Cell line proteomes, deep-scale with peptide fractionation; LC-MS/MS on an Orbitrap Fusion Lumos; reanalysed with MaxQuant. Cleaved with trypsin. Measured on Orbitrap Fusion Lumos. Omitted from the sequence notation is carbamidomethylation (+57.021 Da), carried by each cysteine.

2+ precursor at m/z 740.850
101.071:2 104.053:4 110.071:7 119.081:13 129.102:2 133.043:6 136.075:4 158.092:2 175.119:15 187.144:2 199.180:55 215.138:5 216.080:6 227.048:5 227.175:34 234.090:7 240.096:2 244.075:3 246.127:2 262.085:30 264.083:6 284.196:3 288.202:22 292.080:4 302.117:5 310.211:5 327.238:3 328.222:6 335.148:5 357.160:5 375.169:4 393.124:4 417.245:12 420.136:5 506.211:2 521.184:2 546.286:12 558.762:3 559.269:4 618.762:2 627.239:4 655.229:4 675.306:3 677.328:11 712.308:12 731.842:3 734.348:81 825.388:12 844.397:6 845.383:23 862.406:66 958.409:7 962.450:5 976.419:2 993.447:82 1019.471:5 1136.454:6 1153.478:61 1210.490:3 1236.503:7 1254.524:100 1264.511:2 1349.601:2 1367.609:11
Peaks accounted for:
- 101.07: immonium Q
- 104.05: immonium M
- 133.04: immonium C(cam)
- 158.09: y1-NH3
- 175.12: y1
- 187.14: int LT-CO
- 199.18: a2
- 215.14: int LT
- 227.18: b2
- 234.09: int TC-CO
- 244.08: int TC-H2O
- 262.09: int TC
- 264.08: int CM-CO
- 288.20: y2
- 292.08: int CM
- 310.21: b3-H2O
- 328.22: b3
- 357.16: int LTC-H2O
- 375.17: int LTC
- 393.12: int TCM
- 417.25: y3
- 420.14: int CMQ
- 506.21: int LTCM
- 521.18: int TCMQ
- 546.29: y4
- 618.76: y10-H2O 2+
- 675.31: y11-H2O 2+
- 677.33: y5
- 731.84: precursor-H2O 2+
- 734.35: y6
- 844.40: y7-H2O
- 845.38: y7-NH3
- 862.41: y7
- 976.42: y8-NH3
- 993.45: y8
- 1136.45: y9-NH3
- 1153.48: y9
- 1236.50: y10-H2O
- 1254.52: y10
- 1349.60: y11-H2O
- 1367.61: y11
Peptide candidates:
1. ILTCMQGMEEIR (99%)
Modifications: only the fixed ones; Chemical formula: C60H105N17O20S3; Calculated monoisotopic mass: 1479.6884 Da; Share of listed intensity explained: 86%; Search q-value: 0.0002; Precursor neutral mass: 1479.685 Da; Residues whose order the peaks leave open: none